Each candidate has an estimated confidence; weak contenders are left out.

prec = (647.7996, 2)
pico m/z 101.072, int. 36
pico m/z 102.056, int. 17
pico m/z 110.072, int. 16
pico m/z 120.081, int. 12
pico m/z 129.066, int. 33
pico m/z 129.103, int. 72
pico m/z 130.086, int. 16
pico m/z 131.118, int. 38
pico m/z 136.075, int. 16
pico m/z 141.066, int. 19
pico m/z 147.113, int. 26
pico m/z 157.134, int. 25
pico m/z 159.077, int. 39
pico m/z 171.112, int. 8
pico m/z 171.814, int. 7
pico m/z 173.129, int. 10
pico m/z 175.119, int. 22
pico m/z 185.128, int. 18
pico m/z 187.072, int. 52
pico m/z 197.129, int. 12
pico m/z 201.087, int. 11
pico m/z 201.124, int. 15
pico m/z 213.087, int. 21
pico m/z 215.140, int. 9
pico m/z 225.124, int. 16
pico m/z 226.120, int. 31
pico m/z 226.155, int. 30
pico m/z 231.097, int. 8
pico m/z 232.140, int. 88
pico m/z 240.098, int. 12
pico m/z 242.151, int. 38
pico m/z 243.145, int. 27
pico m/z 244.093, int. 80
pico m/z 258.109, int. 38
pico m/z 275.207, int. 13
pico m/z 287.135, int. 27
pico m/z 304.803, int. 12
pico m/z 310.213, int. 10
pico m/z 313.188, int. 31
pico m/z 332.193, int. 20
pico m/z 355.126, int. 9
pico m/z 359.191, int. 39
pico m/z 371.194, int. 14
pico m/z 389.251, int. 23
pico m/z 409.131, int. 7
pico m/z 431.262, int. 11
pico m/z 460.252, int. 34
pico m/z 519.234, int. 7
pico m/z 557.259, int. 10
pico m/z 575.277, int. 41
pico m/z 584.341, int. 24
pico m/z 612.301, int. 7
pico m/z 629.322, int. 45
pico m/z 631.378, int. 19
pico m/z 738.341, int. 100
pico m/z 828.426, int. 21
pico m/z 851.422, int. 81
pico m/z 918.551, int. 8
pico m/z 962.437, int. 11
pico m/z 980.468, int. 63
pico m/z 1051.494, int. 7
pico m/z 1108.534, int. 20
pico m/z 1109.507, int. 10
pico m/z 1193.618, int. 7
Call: GEGAELYDLDGR (confidence 0.99)
Modifications: none
Observed mass: 1293.585 Da
Ions assigned:
y1: 175.119
y2: 232.140
y4: 460.252
y5: 575.277
y6: 738.341
y7: 851.422
y8: 980.468
y10: 1108.534
b2: 187.072
b3: 244.093
b6: 557.259
a2: 159.077
int EGA-H2O: 240.098
int EGA: 258.109
int GAEL: 371.194
E immonium: 102.056
Y immonium: 136.075

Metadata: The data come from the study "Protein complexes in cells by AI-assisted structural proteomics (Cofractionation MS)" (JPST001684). The sample analysed here came from Bacillus subtilis subsp. subtilis str. 168. The sample: strain: 168. The digesting enzyme was trypsin. MS used: Q Exactive.